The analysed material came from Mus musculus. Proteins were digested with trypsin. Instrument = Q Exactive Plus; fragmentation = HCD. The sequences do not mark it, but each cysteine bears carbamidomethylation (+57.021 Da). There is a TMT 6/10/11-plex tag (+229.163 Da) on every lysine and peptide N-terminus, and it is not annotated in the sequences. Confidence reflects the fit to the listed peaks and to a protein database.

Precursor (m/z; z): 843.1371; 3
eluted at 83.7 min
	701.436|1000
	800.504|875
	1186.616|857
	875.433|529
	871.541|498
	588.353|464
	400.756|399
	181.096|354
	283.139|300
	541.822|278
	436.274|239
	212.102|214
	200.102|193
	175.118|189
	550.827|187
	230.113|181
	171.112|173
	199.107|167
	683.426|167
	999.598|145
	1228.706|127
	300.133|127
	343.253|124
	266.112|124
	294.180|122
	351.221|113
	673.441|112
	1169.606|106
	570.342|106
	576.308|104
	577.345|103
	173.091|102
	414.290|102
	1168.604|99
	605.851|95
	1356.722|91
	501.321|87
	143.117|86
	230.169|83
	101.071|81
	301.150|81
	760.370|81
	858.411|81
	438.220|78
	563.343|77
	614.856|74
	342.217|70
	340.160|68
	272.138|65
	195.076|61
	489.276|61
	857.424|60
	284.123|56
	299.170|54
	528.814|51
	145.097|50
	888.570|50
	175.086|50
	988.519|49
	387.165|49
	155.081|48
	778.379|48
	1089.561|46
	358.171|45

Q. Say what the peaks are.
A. y1 +R (175.118), y5 (489.276), y6 +S (576.308), y7 +W(+15.99) (778.379), y8 +P (875.433), y8++ (438.220), y9 +L (988.519), y10 +T (1089.561), y11 +P (1186.616), y13 +GI (1356.722), b1 +I (343.253), b2 +A (414.290), b3 +S (501.321), b4 +S (588.353), b5 +I (701.436), b6 +V (800.504), b7 +A (871.541), b8 +Q (999.598), b11 +TAG (1228.706), y7-H2O (760.370), y8-H2O (857.424), y8-NH3 (858.411), y11-H2O (1168.604), b4-H2O (570.342), b5-H2O (683.426), a5 (673.441), int(VA-CO) (143.117), int(TA-CO) (145.097), int(TA-H2O) (155.081), int(VA) (171.112), int(TA) (173.091), int(PT-H2O) (181.096), int(PT) (199.107), int(AQ) (200.102), int(QT-H2O) (212.102), int(QT) (230.113), int(PW(+15.99)-CO) (272.138), int(AQT-H2O) (283.139), int(VAQ) (299.170), int(PW(+15.99)) (300.133), int(AQT) (301.150), int(QTAG) (358.171), int(PW(+15.99)S) (387.165), immonium Q (101.071), intact tag (230.169), y11-H2O iso1 (1169.606)

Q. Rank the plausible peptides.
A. IASSIVAQTAGIPTLPW(+15.99)SGSGLR
Confidence: very likely

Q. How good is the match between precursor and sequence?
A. Theoretical m/z = 843.1409, thus error = -4.5 ppm.

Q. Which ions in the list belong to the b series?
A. b1, b2, b3, b4, b5, b6, b7, b8 and b11.

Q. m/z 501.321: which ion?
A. The ion b3 gives the peak at m/z 501.321; it corresponds to the first 3 residues (IAS), charge 1+.